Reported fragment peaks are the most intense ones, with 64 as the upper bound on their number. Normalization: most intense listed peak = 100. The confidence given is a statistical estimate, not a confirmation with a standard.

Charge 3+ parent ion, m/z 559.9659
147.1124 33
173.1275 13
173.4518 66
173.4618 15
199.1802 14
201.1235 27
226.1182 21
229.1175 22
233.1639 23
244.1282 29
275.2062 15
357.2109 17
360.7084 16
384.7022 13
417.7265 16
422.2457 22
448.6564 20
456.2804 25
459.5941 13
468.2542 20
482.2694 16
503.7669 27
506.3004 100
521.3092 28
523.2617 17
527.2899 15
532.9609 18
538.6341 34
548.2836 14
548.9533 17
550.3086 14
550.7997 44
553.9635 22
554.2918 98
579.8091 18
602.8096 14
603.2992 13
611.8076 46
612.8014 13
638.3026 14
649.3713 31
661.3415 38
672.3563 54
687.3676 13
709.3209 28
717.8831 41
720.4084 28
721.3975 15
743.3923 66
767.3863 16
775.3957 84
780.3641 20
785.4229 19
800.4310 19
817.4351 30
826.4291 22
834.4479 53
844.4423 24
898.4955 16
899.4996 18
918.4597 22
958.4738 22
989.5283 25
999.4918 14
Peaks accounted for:
147.1124,y1+
173.1275,int(VT-CO)
201.1235,int(VT)
226.1182,b2-H2O+
229.1175,int(DI)
244.1282,b2+
275.2062,y2+
357.2109,b3+
360.7084,y6++
417.7265,y7++
422.2457,y3+
456.2804,b4+
468.2542,y8++
503.7669,y9++
521.3092,y4+
538.6341,parent-CH4SO+++
553.9635,parent-H2O+++
554.2918,parent-NH3+++
579.8091,y11-CH4SO++
602.8096,y11-H2O++
603.2992,y11-NH3++
611.8076,y11++
649.3713,y5+
661.3415,y12++
672.3563,b6+
717.8831,y13++
720.4084,y6+
743.3923,b7+
775.3957,y14++
817.4351,y7-NH3+
826.4291,b8-H2O+
834.4479,y7+
844.4423,b8+
918.4597,y8-NH3+
958.4738,b9+
Possible identities:
  KDIVTDATNAQVM[+15.9949]KK (very strong)
Elemental formula: C70H124N20O25S
Monoisotopic mass: 1676.8767 Da
Error: -0.5 ppm
Intensity explained: 63%
Organism: [Clostridium] asparagiforme
Precursor neutral mass: 1676.876 Da

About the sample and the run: Sample conditions: material: cell lysate; treatment: vehicle (DMSO); time: 4 h. Digestion was done with trypsin. Run on Orbitrap Fusion.